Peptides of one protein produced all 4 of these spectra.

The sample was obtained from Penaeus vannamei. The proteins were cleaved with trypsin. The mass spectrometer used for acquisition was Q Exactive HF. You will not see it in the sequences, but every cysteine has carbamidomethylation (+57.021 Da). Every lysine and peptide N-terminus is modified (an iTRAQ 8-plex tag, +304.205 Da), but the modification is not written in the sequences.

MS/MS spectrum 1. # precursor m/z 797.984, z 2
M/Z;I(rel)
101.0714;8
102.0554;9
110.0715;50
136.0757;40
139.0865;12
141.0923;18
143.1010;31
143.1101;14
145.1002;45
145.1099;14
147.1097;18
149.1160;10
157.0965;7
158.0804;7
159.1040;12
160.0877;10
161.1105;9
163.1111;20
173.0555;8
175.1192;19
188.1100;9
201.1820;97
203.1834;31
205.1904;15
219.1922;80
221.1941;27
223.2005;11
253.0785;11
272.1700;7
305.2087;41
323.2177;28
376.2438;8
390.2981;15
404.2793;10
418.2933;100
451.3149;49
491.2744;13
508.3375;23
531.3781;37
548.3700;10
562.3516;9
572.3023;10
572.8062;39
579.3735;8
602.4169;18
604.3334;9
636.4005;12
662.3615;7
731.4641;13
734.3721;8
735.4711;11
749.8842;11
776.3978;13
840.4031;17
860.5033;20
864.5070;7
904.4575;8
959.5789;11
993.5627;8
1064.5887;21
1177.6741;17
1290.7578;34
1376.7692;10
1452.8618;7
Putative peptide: LIAEEVQGK
Assignment confidence: 0.99
Matched peaks: 101.0714 (immonium Q), 102.0554 (immonium E), 390.2981 (a1), 418.2933 (b1), 451.3149 (y1), 508.3375 (y2), 531.3781 (b2), 602.4169 (b3), 636.4005 (y3), 731.4641 (b4), 735.4711 (y4), 860.5033 (b5), 864.5070 (y5), 959.5789 (b6), 993.5627 (y6), 1064.5887 (y7), 1177.6741 (y8)

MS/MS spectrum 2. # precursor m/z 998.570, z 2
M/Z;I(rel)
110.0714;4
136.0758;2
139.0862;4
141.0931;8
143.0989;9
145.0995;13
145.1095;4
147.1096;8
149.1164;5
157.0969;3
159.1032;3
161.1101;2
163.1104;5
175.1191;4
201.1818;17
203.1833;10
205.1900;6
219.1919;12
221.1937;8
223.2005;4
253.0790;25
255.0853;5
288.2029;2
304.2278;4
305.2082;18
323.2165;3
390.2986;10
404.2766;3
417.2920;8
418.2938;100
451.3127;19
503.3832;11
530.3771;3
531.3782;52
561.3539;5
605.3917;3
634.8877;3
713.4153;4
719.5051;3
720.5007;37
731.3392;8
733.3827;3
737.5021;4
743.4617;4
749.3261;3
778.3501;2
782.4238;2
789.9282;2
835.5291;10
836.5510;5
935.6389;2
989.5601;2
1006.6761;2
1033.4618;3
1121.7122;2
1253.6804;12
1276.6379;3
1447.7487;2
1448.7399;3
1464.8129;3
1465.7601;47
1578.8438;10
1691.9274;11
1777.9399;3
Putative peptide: LIPDTMADDIRK
Assignment confidence: 0.98
Matched peaks: 390.2986 (a1), 418.2938 (b1), 451.3127 (y1), 503.3832 (a2), 531.3782 (b2), 720.5007 (y3), 733.3827 (y10^2), 743.4617 (b4), 789.9282 (y11^2), 835.5291 (y4), 989.5601 (precursor-H2O^2), 1253.6804 (y8), 1276.6379 (b9), 1447.7487 (y10-H2O), 1448.7399 (y10-NH3), 1465.7601 (y10), 1578.8438 (y11)

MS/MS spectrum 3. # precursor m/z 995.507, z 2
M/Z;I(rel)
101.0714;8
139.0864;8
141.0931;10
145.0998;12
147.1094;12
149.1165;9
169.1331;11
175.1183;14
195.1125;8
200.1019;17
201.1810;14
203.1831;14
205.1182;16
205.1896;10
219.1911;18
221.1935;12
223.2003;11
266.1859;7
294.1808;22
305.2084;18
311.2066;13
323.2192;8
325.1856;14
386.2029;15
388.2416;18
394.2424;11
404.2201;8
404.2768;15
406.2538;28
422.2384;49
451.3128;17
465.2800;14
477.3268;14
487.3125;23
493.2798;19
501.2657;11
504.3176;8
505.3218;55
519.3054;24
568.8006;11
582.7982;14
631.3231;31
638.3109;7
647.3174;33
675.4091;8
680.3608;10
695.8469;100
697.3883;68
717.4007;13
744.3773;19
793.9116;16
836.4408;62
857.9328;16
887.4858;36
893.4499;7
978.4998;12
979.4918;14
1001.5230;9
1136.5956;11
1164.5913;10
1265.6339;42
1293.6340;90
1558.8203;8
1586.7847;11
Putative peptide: VDRPDNYEPPVQASV
Assignment confidence: 0.99
Matched peaks: 101.0714 (immonium Q), 195.1125 (PP internal), 200.1019 (QA internal), 205.1182 (y2), 294.1808 (PPV internal), 325.1856 (PVQ internal), 386.2029 (y4-H2O), 404.2201 (y4), 404.2768 (b1), 422.2384 (PPVQ internal), 519.3054 (b2), 582.7982 (b7^2), 638.3109 (b8-H2O^2), 647.3174 (b8^2), 675.4091 (b3), 680.3608 (y7-NH3), 695.8469 (b9^2), 697.3883 (y7), 744.3773 (b10^2), 793.9116 (b11^2), 857.9328 (b12^2), 887.4858 (b5), 893.4499 (b13^2), 1001.5230 (b6), 1136.5956 (a7), 1164.5913 (b7), 1265.6339 (a8), 1293.6340 (b8), 1558.8203 (a11), 1586.7847 (b11)

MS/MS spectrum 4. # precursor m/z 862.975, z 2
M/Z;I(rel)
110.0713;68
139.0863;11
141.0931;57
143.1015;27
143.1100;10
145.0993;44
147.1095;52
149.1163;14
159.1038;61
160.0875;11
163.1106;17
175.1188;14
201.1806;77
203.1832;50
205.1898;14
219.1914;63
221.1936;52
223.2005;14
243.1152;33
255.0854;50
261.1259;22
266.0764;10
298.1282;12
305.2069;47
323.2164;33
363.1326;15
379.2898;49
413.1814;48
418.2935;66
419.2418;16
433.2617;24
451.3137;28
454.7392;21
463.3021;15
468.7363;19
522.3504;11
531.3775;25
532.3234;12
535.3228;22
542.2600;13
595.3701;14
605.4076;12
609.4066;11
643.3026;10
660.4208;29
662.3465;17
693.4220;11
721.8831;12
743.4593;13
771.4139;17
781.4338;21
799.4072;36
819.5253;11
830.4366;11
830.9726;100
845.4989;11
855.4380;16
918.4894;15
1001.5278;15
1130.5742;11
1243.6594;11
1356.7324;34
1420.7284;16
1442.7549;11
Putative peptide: LLEM(ox)HGESGK
Assignment confidence: 0.99
Matched peaks: 110.0713 (immonium H), 418.2935 (b1), 451.3137 (y1), 531.3775 (b2), 595.3701 (y3), 660.4208 (b3), 743.4593 (b4-CH4SO), 781.4338 (y5), 830.9726 (precursor-CH4SO^2), 918.4894 (y6), 1001.5278 (b6), 1130.5742 (b7)

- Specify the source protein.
  Small ribosomal subunit protein eS1 (C7M84_002597, A0A3R7MJX1).

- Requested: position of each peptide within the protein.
  LIAEEVQGK (89-97), LIPDTMADDIRK (191-202), LLEMHGESGK (231-240), VDRPDNYEPPVQASV (252-266).

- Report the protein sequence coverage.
  Of the 266 residues in the protein, the peptides cover 46, or 17%.